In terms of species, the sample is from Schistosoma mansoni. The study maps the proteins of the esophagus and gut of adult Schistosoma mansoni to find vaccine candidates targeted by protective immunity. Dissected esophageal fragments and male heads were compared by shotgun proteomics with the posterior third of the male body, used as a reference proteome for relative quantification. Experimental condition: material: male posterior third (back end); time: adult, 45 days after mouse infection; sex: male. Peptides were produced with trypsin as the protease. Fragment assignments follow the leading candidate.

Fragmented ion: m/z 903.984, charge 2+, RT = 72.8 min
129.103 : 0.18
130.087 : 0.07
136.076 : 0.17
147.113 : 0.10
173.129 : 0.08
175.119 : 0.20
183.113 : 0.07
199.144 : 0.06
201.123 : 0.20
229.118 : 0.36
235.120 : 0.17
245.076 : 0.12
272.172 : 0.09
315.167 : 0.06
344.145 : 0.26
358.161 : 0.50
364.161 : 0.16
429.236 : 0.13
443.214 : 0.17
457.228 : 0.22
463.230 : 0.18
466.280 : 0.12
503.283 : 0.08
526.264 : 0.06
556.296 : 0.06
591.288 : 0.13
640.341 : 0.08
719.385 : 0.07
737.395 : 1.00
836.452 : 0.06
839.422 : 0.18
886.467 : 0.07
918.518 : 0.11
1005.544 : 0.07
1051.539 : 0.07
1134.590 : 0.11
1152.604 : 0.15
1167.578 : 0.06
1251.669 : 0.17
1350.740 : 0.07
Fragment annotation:
m/z 737.395: y(6)
m/z 358.161: b(3)
m/z 229.118: b(2)
m/z 344.145: int DEV
m/z 457.228: b(4)
m/z 201.123: a(2)
m/z 463.230: int VPHE
m/z 129.103: y(1)-H2O
m/z 235.120: int PH
m/z 1251.669: y(11)
m/z 443.214: int DEVV
m/z 364.161: int PHE
m/z 1152.604: y(10)
m/z 429.236: a(4)
m/z 591.288: int PHEVQ
m/z 245.076: int DE
m/z 1134.590: y(10)-H2O
m/z 147.113: y(1)
m/z 640.341: y(5)
m/z 503.283: y(4)
m/z 719.385: y(6)-H2O
m/z 130.087: y(1)-NH3
m/z 1350.740: y(12)
m/z 315.167: int VTN
m/z 199.144: int VV
m/z 556.296: b(5)
Leading candidate: IDEVVVTNTVPHEVQK
Estimated confidence: almost certain
Molecular formula: C79H131N21O27
Theoretical neutral mass: 1805.9523 Da
Bonds covered: 9 of 15
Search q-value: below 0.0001
Protein match: Putative ribose-phosphate pyrophosphokinase 1,2 (G4VHZ6)
Position in protein: 325-340
Stretches of unproven order: I1-D2, T7-V10, E13-Q15